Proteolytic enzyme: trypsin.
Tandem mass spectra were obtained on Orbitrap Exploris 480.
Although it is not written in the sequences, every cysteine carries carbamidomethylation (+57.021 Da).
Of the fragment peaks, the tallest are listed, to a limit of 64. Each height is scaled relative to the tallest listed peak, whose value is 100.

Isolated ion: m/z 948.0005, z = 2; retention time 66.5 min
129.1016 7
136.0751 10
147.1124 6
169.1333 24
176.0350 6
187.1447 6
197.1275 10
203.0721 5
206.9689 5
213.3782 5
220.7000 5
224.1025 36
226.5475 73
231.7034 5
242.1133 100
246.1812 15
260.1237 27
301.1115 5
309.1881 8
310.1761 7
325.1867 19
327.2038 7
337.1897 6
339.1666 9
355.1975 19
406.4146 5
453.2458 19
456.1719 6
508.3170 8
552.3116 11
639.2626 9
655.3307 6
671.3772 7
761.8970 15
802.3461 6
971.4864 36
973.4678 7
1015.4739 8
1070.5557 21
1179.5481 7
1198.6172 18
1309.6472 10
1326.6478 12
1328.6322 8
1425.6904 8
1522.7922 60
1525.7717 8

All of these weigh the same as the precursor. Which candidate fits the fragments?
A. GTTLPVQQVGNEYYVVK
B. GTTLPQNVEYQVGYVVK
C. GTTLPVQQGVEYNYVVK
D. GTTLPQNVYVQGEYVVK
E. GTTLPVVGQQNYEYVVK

GTTLPVQQVGNEYYVVK, labeled A.

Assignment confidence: confident, 99%
Annotated peaks: 129.10 y1-H2O, 136.08 immonium Y, 147.11 y1, 169.13 int PV-CO, 197.13 int PV, 242.11 b3-H2O, 246.18 y2, 260.12 b3, 325.19 int PVQ, 355.20 b4-H2O, 453.25 int PVQQ, 508.32 y4, 552.31 int PVQQV, 655.33 y11-NH3^2+, 671.38 y5, 761.90 y13^2+, 971.49 y8, 1070.56 y9, 1198.62 y10, 1309.65 y11-NH3, 1326.65 y11, 1522.79 y13